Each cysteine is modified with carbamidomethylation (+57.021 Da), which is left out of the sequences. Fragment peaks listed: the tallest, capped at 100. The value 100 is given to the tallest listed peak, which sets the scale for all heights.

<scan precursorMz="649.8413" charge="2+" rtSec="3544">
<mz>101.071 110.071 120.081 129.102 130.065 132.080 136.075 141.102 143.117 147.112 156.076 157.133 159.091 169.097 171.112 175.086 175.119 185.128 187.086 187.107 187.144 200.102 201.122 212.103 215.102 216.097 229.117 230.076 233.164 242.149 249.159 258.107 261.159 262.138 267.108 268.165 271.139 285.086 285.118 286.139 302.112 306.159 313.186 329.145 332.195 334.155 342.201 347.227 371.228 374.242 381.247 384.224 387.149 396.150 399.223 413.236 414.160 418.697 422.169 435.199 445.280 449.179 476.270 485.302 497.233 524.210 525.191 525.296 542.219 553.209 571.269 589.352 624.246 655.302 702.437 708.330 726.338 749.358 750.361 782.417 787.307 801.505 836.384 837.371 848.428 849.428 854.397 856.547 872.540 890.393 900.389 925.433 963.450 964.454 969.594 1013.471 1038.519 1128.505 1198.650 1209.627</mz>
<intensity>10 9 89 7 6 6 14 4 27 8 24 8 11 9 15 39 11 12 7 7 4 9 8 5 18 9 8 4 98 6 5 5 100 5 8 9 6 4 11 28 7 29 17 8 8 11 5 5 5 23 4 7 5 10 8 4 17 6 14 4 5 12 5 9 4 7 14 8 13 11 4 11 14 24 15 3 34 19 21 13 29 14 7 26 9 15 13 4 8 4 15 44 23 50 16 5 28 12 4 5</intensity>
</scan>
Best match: LFLAQALQEEH
P(correct): 99%
Theoretical neutral mass: 1297.6667 Da | Error: +1.1 ppm | Explained intensity: 49% | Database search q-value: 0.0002 | Protein match: Eukaryotic translation initiation factor 3 subunit H (LOC116293583, A0A6P8HWD1) | Residues: 322-332 | Precursor neutral mass: 1297.668 Da | Stretches of unproven order: L1-F2
Marked peaks:
ion	m/z
immonium Q	101.071
immonium H	110.071
immonium F	120.081
y1	156.076
internal LA-CO	157.133
internal LA	185.128
internal AQ	200.102
a2	233.164
internal LQ	242.149
internal QE	258.107
b2	261.159
y2-H2O	267.108
internal AQA	271.139
y2	285.118
internal LAQ	313.186
internal FLA	332.195
b3	374.242
internal LAQA	384.224
internal QEE	387.149
y3-H2O	396.150
y3	414.160
y7-H2O 2+	418.697
b4	445.280
y4-H2O	524.210
y4-NH3	525.191
y4	542.219
y5	655.302
y6-H2O	708.330
y6	726.338
y7-H2O	836.384
y7-NH3	837.371
y7	854.397
y8	925.433
y9	1038.519

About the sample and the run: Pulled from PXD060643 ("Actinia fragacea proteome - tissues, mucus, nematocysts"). The sample analysed here came from Actinia fragacea. Experimental condition: material: nematocysts; extract: SDT buffer protein extract, trypsin digest. enzyme=trypsin. Measured on Q Exactive HF.